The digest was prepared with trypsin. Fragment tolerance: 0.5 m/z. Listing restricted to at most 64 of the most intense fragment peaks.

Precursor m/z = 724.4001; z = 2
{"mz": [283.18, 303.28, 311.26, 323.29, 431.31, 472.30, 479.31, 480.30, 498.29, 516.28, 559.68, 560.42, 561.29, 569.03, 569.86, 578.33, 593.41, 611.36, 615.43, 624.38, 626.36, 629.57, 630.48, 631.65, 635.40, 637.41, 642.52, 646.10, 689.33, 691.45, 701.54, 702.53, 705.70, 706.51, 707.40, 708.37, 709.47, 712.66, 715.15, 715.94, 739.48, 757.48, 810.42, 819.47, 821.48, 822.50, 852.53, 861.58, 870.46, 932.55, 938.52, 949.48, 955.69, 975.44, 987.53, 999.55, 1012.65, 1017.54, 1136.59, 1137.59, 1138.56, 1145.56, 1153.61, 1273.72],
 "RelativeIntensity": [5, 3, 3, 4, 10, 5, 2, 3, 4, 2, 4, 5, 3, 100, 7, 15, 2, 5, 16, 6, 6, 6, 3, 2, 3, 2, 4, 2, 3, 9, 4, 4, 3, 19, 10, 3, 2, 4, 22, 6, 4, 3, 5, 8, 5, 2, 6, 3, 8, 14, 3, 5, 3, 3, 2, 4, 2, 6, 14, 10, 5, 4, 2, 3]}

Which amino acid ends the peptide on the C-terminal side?
Arginine (R).

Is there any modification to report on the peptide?
No modification to report.

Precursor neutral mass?
1446.786 Da, calculated as (m/z − 1.00728) × 2.

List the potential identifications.
TVESVLQIFQQR
How sure: 0.99
Could also be: none

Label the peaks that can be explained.
y2 at 303.28; y3 at 431.31; y4 at 578.33; y5 at 691.45; y6 at 819.47; y7 at 932.55; y10(2+) at 624.38; b5 at 516.28; b7 at 757.48; b8 at 870.46; b9 at 1017.54; b10 at 1145.56; b11 at 1273.72; y10-H2O(2+) at 615.43; b5-H2O at 498.29; b6-H2O at 611.36; b7-H2O at 739.48; b8-H2O at 852.53; b9-H2O at 999.55; parent-H2O(2+) at 715.15

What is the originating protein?
1-phosphatidylinositol 4-kinase (CGI_10012522, K1QWM1), residues 664 to 675 (other genes whose proteins hold it: 2).

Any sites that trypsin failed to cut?
There are none.

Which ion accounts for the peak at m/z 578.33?
m/z 578.33 = y4; the last 4 residues (FQQR), charge 1+.

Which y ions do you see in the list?
y2, y3, y4, y5, y6, y7 and y10.